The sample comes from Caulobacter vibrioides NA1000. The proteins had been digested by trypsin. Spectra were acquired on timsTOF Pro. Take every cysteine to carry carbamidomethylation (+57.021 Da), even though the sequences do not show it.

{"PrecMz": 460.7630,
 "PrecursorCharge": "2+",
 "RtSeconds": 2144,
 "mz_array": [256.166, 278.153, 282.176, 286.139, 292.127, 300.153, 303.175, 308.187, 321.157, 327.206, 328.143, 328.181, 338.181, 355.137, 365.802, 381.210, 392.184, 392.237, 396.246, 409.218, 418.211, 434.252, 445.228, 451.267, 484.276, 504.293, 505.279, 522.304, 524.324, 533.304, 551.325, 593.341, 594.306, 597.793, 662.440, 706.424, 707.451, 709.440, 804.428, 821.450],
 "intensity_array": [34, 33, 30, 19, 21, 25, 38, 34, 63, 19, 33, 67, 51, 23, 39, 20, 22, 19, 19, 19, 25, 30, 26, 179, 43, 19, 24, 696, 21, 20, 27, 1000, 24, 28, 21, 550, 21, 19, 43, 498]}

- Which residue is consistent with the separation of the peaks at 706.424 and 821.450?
  That is a gap of 115.026, so it matches aspartate (D) (residue mass 115.027).

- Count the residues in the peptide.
  It has 8 residues.

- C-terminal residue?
  Arginine, written R.

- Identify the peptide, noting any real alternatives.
  VDLAALYR (confidence 99%)

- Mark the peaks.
  internal LAA (256.166); internal DLA (300.153); y2-NH3+ (321.157); y2+ (338.181); b4-H2O+ (381.210); y3+ (451.267); y4-H2O+ (504.293); y4-NH3+ (505.279); y4+ (522.304); y5+ (593.341); y6+ (706.424); y7-NH3+ (804.428); y7+ (821.450)

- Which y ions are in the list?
  y2, y3, y4, y5, y6 and y7.

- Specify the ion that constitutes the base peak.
  m/z 593.341 is labelled y5+, which refers to the last 5 residues (AALYR), charge 1+.

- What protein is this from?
  Putative aldolase class 2 protein CC_1201 (CC_1201, Q9A8Z4), residues 24 to 31.